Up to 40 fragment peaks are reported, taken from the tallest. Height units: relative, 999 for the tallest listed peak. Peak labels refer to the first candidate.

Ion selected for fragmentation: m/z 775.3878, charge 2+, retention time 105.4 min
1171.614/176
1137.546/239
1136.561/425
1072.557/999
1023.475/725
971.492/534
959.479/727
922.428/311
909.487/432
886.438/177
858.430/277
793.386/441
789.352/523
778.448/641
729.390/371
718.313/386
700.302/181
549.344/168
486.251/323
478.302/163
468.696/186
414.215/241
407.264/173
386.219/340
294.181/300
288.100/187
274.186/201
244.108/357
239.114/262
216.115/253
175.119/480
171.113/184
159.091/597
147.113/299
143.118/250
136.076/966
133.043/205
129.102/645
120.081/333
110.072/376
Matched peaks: 175.119 is y1+ +R; 793.386 is y7+; 922.428 is y8+ +E; 1023.475 is y9+ +T; 1136.561 is y10+ +L; 171.113 is b2+ +GI; 414.215 is b4+ +GW; 729.390 is y7-CH4SO+; 858.430 is y8-CH4SO+; 959.479 is y9-CH4SO+; 1072.557 is y10-CH4SO+; 143.118 is a2+; 386.219 is a4+; 159.091 is imm W
Proposed peptide: GIGWLTEGSVEVM[+15.9949]R (fairly confident)
Share of listed intensity explained: 42%
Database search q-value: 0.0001
Measured neutral mass: 1548.761 Da
Stretches of unproven order: G1-I2, G3-W4, G8-M13
Probable co-eluting peptide: THSYGTAAM[+15.9949]GC[+57.0215]VYMGTAAALFK, 3+, precursor 775.36. Ions: 147.113 is y1+; 239.114 is b2+; 294.181 is y2+; 407.264 is y3+; 478.302 is y4+; 718.313 is b7+; 778.448 is y8+; 789.352 is b8+; 909.487 is y9+; 1171.614 is y11+

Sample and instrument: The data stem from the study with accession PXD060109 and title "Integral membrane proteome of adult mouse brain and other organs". The sample is from Mus musculus. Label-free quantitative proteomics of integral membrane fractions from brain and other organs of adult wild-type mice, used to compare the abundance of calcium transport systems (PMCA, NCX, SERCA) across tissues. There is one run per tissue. Digestion of the proteins employed trypsin.